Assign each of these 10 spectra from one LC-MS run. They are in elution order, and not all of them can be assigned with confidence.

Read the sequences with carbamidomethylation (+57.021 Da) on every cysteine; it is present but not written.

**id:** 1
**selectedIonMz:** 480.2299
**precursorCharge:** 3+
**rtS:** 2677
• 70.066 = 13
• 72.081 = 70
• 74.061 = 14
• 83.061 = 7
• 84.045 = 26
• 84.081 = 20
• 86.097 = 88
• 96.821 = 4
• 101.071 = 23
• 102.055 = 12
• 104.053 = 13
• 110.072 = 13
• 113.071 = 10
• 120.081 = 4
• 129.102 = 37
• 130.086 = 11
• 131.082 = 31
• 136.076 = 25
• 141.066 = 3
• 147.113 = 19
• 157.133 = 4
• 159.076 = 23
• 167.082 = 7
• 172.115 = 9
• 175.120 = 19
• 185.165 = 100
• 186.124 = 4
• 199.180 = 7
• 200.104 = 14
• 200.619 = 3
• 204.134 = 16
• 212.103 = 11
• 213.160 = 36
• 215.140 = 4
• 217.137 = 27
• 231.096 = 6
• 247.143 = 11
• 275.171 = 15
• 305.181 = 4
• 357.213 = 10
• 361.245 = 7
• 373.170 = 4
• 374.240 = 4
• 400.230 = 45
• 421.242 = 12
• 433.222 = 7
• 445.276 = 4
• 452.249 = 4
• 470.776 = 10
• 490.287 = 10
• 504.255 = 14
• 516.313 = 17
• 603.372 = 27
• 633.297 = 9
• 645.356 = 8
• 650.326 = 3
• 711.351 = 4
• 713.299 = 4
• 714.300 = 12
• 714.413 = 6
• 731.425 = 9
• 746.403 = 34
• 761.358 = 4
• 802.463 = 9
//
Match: RFEAEQYDPQR [0.90]
Theoretical neutral mass: 1437.6637 Da
Taxon: Escherichia coli
Order not fixed by the main ion series: R1-E3, Y7-D8, P9-Q10
Matched peaks: 70.066 -> imm P; 84.045 -> imm E-H2O; 101.071 -> imm Q; 102.055 -> imm E; 120.081 -> imm F; 136.076 -> imm Y; 175.120 -> y1; 200.619 -> y3++; 400.230 -> y3; 433.222 -> b3; 504.255 -> b4; 633.297 -> b5; 761.358 -> b6
Likely co-fragmented peptide: VLTEAAVAGK (2+, m/z 479.78): 147.113 -> y1; 204.134 -> y2; 213.160 -> b2; 275.171 -> y3; 374.240 -> y4; 445.276 -> y5; 516.313 -> y6; 645.356 -> y7; 746.403 -> y8

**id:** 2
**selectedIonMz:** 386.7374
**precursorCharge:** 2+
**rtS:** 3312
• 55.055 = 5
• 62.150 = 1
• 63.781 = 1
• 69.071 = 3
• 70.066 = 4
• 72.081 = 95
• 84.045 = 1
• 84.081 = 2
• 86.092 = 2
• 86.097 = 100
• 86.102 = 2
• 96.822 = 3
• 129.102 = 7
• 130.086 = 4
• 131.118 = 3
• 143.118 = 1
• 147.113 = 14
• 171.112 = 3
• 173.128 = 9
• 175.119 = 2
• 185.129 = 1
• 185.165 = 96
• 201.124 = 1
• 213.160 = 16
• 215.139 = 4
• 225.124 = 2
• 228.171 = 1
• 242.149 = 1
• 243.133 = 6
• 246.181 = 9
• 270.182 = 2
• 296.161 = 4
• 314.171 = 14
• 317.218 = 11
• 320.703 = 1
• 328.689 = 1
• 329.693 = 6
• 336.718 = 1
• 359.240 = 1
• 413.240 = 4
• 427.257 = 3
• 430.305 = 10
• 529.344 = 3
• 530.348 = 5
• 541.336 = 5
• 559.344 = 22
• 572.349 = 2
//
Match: ELAVKGR [0.90]
Theoretical neutral mass: 771.4603 Da
Taxon: Escherichia coli
Order not fixed by the main ion series: E1-L2
Matched peaks: 72.081 -> imm V; 84.045 -> imm E-H2O; 84.081 -> imm K-NH3; 86.097 -> imm L/I; 143.118 -> internal AV-CO; 171.112 -> internal AV; 175.119 -> y1; 185.129 -> internal LA; 215.139 -> a2; 225.124 -> b2-H2O; 228.171 -> internal VK; 243.133 -> b2; 296.161 -> b3-H2O; 314.171 -> b3; 413.240 -> b4; 530.348 -> y5; 541.336 -> b5

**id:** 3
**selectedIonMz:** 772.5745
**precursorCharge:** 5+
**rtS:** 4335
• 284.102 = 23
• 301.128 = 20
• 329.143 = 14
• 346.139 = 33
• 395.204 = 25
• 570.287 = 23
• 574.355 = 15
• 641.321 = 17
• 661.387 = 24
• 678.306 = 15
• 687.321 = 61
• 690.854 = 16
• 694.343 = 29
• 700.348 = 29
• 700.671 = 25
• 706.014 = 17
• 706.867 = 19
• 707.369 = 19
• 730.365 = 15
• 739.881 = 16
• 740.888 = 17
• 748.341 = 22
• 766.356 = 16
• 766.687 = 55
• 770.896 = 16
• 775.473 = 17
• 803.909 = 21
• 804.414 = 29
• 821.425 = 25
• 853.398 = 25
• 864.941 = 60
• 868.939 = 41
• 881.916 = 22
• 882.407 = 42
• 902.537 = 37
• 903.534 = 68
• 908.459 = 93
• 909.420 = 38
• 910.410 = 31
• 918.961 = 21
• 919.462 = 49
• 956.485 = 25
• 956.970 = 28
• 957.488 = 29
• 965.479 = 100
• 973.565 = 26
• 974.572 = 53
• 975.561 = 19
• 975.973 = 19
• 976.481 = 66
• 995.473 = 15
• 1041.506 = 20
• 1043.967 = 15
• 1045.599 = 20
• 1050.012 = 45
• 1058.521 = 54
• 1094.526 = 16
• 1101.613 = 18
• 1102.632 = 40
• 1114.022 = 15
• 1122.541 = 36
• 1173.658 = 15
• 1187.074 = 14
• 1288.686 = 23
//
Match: FGSSISGSHVAIDDIEGAWNSSTQYEGGNKGHRPAVK [0.90]
Theoretical neutral mass: 3857.8357 Da
Taxon: Escherichia coli
Order not fixed by the main ion series: F1-D14, G17-A18, Y25-K37
Matched peaks: 395.204 -> internal SHVA; 678.306 -> b14-H2O++; 687.321 -> b14++; 706.014 -> y19+++; 706.867 -> y13++; 707.369 -> y13++ M+1; 770.896 -> y14++; 821.425 -> y15++; 864.941 -> y16++; 908.459 -> y17++; 956.485 -> y18-H2O++; 956.970 -> y18-NH3++; 965.479 -> y18++; 1050.012 -> y19-NH3++; 1058.521 -> y19++; 1114.022 -> y21-NH3++; 1122.541 -> y21++; 1187.074 -> y22++

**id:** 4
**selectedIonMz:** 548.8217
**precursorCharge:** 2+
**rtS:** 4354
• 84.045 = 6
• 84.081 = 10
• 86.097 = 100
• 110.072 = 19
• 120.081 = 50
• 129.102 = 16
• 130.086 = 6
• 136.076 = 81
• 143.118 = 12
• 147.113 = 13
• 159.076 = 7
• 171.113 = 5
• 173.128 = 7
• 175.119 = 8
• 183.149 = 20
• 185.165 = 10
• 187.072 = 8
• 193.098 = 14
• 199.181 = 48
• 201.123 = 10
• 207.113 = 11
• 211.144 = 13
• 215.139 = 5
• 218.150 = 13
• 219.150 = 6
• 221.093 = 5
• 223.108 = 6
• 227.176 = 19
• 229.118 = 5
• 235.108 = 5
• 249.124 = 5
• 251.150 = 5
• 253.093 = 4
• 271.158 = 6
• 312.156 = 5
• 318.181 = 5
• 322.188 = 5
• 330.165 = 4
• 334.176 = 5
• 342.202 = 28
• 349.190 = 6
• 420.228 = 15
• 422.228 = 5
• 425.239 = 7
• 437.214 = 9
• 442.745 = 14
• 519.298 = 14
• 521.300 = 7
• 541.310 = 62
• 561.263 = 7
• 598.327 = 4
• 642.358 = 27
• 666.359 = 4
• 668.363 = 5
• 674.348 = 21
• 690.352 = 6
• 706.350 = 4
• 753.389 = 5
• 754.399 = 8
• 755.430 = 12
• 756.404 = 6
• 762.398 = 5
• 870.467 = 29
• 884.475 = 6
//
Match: LLDLTPPTAR [0.99]
Theoretical neutral mass: 1095.6288 Da
Taxon: Escherichia coli
Order not fixed by the main ion series: P6-A9
Matched peaks: 86.097 -> imm L/I; 175.119 -> y1; 199.181 -> a2; 227.176 -> b2; 271.158 -> y5++; 312.156 -> internal DLT-H2O; 330.165 -> internal DLT; 342.202 -> b3; 541.310 -> y5; 642.358 -> y6; 870.467 -> y8
Likely co-fragmented peptide: IAHDISSYSFVAMAK (3+, m/z 547.28): 147.113 -> y1; 218.150 -> y2; 322.188 -> b3; 349.190 -> y3; 420.228 -> y4; 437.214 -> b4; 519.298 -> y5

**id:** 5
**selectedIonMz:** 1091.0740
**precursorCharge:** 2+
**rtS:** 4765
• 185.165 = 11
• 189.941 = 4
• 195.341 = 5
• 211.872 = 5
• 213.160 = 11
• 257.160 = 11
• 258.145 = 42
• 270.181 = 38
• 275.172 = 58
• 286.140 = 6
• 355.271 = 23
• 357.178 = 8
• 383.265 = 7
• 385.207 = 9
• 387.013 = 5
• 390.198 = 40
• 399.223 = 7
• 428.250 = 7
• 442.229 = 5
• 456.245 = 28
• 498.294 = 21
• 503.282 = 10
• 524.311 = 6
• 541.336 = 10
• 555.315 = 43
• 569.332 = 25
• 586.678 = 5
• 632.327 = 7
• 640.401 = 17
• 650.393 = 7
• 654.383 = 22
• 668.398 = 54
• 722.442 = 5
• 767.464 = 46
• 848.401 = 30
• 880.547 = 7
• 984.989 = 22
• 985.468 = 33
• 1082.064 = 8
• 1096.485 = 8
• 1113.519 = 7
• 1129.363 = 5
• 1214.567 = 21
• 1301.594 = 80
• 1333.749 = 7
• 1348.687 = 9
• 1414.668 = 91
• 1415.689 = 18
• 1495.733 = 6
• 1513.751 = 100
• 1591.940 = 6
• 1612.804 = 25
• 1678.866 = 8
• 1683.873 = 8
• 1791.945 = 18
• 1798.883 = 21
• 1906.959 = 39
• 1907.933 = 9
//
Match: IVGIDAVVLSTQHSEEIDQK [0.99]
Theoretical neutral mass: 2180.1325 Da
Taxon: Escherichia coli
Order not fixed by the main ion series: I1-V2, S14-E15, Q19-K20
Matched peaks: 185.165 -> a2; 213.160 -> b2; 257.160 -> y2-H2O; 258.145 -> y2-NH3; 270.181 -> b3; 275.172 -> y2; 286.140 -> internal GID; 355.271 -> a4; 357.178 -> internal IDQ; 383.265 -> b4; 385.207 -> internal VGID; 390.198 -> y3; 399.223 -> internal IDAV; 498.294 -> b5; 503.282 -> y4; 541.336 -> a6; 569.332 -> b6; 632.327 -> y5; 640.401 -> a7; 650.393 -> b7-H2O; 668.398 -> b7; 767.464 -> b8; 848.401 -> y7; 880.547 -> b9; 984.989 -> y18++; 985.468 -> y8; 1082.064 -> p-H2O++; 1096.485 -> y9-NH3; 1113.519 -> y9; 1214.567 -> y10; 1301.594 -> y11; 1333.749 -> b13; 1414.668 -> y12; 1495.733 -> y13-H2O; 1513.751 -> y13; 1612.804 -> y14; 1678.866 -> b16; 1683.873 -> y15; 1791.945 -> b17; 1798.883 -> y16; 1906.959 -> b18

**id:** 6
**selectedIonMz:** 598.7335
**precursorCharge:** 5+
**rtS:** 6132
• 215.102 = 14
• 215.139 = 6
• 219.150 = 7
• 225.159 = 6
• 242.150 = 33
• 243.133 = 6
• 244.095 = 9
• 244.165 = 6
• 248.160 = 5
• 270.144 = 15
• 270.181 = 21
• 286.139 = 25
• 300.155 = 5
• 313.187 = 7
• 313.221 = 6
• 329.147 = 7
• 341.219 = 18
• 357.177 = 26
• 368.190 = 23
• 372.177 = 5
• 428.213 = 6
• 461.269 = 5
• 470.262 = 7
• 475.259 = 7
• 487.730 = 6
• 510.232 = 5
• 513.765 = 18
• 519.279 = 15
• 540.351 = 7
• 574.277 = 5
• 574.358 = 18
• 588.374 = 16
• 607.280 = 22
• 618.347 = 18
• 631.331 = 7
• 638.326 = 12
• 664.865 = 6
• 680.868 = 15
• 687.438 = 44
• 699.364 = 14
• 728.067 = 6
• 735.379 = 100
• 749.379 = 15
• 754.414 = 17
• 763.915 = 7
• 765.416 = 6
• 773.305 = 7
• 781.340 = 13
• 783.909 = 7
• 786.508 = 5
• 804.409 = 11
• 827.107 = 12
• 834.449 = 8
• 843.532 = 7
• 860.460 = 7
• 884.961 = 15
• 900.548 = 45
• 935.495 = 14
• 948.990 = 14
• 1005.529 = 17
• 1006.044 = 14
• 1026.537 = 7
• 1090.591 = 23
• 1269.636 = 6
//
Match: unidentified

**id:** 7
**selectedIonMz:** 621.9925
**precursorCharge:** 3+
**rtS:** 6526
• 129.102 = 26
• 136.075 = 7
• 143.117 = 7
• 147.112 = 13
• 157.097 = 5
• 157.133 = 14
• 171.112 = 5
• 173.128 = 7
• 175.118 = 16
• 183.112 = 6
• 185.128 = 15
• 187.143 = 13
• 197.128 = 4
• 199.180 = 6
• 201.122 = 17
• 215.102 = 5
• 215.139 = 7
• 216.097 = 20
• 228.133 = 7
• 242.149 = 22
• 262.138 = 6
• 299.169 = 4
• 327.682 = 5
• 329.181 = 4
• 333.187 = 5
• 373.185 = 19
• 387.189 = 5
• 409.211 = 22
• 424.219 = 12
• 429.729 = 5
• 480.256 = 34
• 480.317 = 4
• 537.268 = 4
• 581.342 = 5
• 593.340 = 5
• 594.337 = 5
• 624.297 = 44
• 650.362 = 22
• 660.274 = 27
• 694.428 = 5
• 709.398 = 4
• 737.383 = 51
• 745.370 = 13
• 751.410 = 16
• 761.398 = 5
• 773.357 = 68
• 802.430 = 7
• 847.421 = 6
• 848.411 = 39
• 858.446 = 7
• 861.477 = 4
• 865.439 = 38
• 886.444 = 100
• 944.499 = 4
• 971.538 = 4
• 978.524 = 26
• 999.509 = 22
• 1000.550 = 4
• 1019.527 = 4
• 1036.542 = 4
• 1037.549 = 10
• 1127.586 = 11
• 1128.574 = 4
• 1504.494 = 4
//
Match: DLRDCLLIQLSQFDK [0.99]
Theoretical neutral mass: 1862.9560 Da
Taxon: Escherichia coli
Order not fixed by the main ion series: D1-C5
Matched peaks: 129.102 -> y1-H2O; 147.112 -> y1; 201.122 -> a2; 216.097 -> internal SQ; 242.149 -> internal IQ; 262.138 -> y2; 329.181 -> internal QLS; 387.189 -> b6++; 409.211 -> y3; 424.219 -> y7-H2O++; 537.268 -> y4; 594.337 -> y10-NH3++; 624.297 -> y5; 660.274 -> b5; 737.383 -> y6; 773.357 -> b6; 847.421 -> y7-H2O; 848.411 -> y7-NH3; 858.446 -> a7; 865.439 -> y7; 886.444 -> b7; 978.524 -> y8; 1127.586 -> b9
Likely co-fragmented peptide: GVLTNLGAVAVDTGIFTGR (3+, m/z 621.01): 157.097 -> b2; 175.118 -> y1; 333.187 -> y3; 480.256 -> y4; 593.340 -> y5; 650.362 -> y6; 751.410 -> y7; 1036.542 -> y10

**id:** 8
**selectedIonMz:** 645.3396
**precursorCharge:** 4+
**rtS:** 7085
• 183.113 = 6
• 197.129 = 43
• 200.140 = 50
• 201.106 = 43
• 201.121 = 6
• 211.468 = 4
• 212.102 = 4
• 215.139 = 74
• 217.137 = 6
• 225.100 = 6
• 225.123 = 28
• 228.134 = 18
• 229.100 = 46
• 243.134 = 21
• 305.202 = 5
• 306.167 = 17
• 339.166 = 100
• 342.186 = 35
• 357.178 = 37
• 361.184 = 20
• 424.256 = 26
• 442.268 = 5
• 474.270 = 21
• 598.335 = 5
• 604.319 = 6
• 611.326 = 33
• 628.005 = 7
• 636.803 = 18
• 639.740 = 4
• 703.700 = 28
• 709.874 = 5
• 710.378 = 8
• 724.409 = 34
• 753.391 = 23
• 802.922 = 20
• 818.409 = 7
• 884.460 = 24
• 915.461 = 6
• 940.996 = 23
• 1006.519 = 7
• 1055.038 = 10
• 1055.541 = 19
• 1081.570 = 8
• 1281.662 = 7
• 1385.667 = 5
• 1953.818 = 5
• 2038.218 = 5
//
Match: EINIPMLYVSHSLDEILHLADR [0.99]
Theoretical neutral mass: 2577.3261 Da
Taxon: Escherichia coli
Order not fixed by the main ion series: E1-I2, H11-L13, D14-I16, A20-R22
Matched peaks: 200.140 -> internal IN-CO; 201.106 -> internal PM-CO; 215.139 -> a2; 225.100 -> internal SH; 225.123 -> b2-H2O; 228.134 -> internal IN; 229.100 -> internal PM; 243.134 -> b2; 306.167 -> y5++; 339.166 -> b3-H2O; 342.186 -> internal IPM; 357.178 -> b3; 361.184 -> y3; 474.270 -> y4; 604.319 -> internal PMLYV; 611.326 -> y5; 703.700 -> y18+++; 709.874 -> y12++; 710.378 -> y12++ M+1; 724.409 -> y6; 753.391 -> y13++; 802.922 -> y14++; 884.460 -> y15++; 940.996 -> y16++; 1006.519 -> y17++; 1055.038 -> y18++; 1055.541 -> y18++ M+1; 1081.570 -> y9

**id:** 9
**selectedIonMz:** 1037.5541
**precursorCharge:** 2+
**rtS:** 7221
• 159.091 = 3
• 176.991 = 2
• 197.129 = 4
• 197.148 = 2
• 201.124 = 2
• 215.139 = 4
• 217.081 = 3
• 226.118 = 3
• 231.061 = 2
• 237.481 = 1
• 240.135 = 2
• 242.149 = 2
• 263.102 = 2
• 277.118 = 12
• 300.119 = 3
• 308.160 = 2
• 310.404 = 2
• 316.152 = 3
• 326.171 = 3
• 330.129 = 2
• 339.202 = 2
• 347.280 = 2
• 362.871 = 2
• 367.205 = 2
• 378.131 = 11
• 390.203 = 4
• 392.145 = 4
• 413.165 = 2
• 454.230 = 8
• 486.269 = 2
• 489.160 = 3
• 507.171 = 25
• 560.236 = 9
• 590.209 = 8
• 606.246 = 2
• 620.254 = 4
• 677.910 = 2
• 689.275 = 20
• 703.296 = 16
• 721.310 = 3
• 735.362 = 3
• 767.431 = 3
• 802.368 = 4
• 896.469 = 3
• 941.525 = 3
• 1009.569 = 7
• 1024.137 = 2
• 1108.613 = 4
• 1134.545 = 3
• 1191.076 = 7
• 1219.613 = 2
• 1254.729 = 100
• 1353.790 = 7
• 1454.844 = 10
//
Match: DDFEITVPQIDTLVEIVK [0.90]
Theoretical neutral mass: 2073.0882 Da
Taxon: Escherichia coli
Order not fixed by the main ion series: P8-K18
Matched peaks: 197.129 -> internal VP; 201.124 -> internal TV; 215.139 -> internal IT; 217.081 -> internal DT; 226.118 -> internal PQ; 231.061 -> b2; 242.149 -> internal QI; 263.102 -> internal DF; 277.118 -> internal FE; 339.202 -> internal PQI; 378.131 -> b3; 390.203 -> internal FEI; 392.145 -> internal DFE; 454.230 -> internal PQID; 489.160 -> b4-H2O; 507.171 -> b4; 620.254 -> b5; 703.296 -> b6-H2O; 721.310 -> b6; 802.368 -> b7-H2O; 1254.729 -> y11; 1353.790 -> y12; 1454.844 -> y13

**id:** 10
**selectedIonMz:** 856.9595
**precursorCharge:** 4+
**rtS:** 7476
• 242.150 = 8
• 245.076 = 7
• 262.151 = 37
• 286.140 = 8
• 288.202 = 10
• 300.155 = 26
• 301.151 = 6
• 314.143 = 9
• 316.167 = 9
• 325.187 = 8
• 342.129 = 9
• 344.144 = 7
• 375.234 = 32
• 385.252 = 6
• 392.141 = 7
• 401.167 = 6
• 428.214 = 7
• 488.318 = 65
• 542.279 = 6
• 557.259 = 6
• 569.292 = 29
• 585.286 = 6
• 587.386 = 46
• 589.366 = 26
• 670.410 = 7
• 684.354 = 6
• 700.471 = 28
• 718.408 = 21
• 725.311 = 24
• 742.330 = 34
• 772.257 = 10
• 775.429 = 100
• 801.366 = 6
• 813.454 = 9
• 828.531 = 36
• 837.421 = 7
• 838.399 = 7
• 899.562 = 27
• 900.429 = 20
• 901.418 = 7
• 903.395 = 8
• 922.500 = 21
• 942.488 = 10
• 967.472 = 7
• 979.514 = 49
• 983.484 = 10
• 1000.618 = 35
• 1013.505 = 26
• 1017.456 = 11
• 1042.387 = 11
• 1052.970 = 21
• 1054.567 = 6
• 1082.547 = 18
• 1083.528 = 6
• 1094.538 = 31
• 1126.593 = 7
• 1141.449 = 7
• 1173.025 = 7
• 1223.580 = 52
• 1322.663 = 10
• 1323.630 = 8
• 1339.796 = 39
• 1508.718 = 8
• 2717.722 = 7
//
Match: ALMMEPQVLLFDEPTAALDPEITAQIVSIIR [0.90]
Theoretical neutral mass: 3423.8034 Da
Taxon: Escherichia coli
Order not fixed by the main ion series: A1-M3, M4-Q7, F11-D19, P20-I22, S28-I29, I30-R31
Matched peaks: 288.202 -> y2; 300.155 -> internal ALD; 301.151 -> internal TAQ; 316.167 -> b3; 325.187 -> internal PQV; 342.129 -> internal DEP; 392.141 -> internal FDE; 488.318 -> y4; 569.292 -> internal PTAALD; 587.386 -> y5; 670.410 -> y12++; 700.471 -> y6; 801.366 -> b7; 828.531 -> y7; 899.562 -> y8; 900.429 -> b8; 1000.618 -> y9; 1013.505 -> b9; 1126.593 -> b10; 1339.796 -> y12

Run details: Organism of origin: Escherichia coli. Benchmark for protein-based stable isotope probing (Protein-SIP) algorithms. Escherichia coli was grown to near-complete labeling on M9 glucose in which 1% or 10% of the glucose was single-carbon (13C2) or fully labeled (13C1-6) 13C glucose, in triplicate cultures. Labeled cells were then mixed with unlabeled cells at fixed ratios (50% to 99% unlabeled) to test quantification of partial labeling. Recorded for this sample: strain: K-12; material: cell pellet; medium: M9 minimal medium with glucose. Proteins were subjected to digestion with trypsin. The measurements used Q Exactive Plus as the mass spectrometer and HCD for fragmentation.